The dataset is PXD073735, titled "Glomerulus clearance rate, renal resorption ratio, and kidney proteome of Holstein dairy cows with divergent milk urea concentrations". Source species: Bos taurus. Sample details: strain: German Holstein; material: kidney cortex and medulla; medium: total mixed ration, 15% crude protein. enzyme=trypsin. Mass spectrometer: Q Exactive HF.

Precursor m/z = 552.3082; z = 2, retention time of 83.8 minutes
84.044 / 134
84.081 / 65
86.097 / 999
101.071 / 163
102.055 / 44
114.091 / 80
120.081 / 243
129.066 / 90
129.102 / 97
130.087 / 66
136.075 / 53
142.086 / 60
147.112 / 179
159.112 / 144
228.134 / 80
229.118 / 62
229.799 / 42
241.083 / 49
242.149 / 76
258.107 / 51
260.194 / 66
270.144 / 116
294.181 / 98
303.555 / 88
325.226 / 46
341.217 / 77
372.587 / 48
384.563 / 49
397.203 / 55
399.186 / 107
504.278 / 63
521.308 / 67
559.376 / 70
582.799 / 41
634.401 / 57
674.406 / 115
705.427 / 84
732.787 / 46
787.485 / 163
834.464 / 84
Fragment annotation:
- y1+, 147.112
- y2+, 294.181
- y4+, 521.308
- y6+, 705.427
- y7+, 834.464
- b1+, 142.086
- b2+, 270.144
- b3+, 399.186
- y1-H2O+, 129.102
- y1-NH3+, 130.087
- y4-NH3+, 504.278
- a1+, 114.091
- a2+, 242.149
- LN internal, 228.134
- QE internal, 258.107
- LNL internal, 341.217
- immonium E-H2O, 84.044
- immonium K-NH3, 84.081
- immonium L/I, 86.097
- immonium Q, 101.071
- immonium E, 102.055
- immonium F, 120.081
Peptide: (fo)-LQEALNLFK 0.90
Error: -0.4 ppm | Neutral mass: 1102.602 Da